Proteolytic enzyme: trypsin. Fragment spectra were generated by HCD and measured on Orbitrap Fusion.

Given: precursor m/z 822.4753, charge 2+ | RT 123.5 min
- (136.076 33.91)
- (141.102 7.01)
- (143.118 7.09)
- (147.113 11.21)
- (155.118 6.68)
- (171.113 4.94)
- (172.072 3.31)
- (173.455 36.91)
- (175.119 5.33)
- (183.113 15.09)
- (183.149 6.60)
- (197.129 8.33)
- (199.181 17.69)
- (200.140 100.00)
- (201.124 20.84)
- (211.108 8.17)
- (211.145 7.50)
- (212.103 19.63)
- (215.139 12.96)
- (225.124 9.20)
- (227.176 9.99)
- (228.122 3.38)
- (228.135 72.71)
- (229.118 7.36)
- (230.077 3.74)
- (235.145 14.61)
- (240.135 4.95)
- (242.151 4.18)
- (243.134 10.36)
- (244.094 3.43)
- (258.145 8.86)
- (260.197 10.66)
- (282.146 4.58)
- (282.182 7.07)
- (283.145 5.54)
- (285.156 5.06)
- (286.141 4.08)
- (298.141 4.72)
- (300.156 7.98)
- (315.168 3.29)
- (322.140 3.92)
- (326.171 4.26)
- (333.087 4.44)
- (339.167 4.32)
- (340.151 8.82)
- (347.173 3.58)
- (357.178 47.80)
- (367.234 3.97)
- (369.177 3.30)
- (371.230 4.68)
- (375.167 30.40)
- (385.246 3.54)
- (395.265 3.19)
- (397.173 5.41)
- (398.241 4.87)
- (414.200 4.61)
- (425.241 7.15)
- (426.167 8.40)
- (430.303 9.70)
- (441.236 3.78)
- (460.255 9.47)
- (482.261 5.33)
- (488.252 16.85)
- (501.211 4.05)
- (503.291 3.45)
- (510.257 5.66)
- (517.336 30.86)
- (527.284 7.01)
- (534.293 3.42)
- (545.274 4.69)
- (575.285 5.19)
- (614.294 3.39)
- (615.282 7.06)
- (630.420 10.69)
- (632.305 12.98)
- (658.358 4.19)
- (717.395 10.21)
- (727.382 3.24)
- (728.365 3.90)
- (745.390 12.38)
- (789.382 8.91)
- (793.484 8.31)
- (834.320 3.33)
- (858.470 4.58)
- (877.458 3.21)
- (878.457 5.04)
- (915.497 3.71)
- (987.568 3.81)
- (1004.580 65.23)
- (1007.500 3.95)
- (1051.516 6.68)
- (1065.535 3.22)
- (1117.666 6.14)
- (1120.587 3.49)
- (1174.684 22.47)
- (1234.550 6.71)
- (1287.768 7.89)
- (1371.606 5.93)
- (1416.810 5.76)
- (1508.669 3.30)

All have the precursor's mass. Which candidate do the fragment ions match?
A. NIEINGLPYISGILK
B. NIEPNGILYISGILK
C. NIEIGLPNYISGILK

NIEIGLPNYISGILK, candidate C.

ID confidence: 0.99
Marked peaks: y1 147.113, y2 260.197, y4 430.303, y5 517.336, y6 630.420, y7 793.484, y9 1004.580, y10 1117.666, y11 1174.684, y12 1287.768, y13 1416.810, b2 228.135, b3 357.178, b5 527.284, b2-NH3 211.108, b3-H2O 339.167, b3-NH3 340.151, b5-NH3 510.257, a2 200.140, int IG-CO 143.118, int IG 171.113, int IS-H2O 183.113, int LP-CO 183.149, int IL-CO 199.181, int IS 201.124, int LP 211.145, int PN 212.103, int IE-CO 215.139, int IE-H2O 225.124, int IL 227.176, int ISG-H2O 240.135, int IE 243.134, int ISG 258.145, int EIG-H2O 282.146, int EIG 300.156, int ISGI 371.230, int PNY 375.167, int LPNY 488.252, int PNYIS 575.285, int PNYISG 632.305, imm. Y 136.076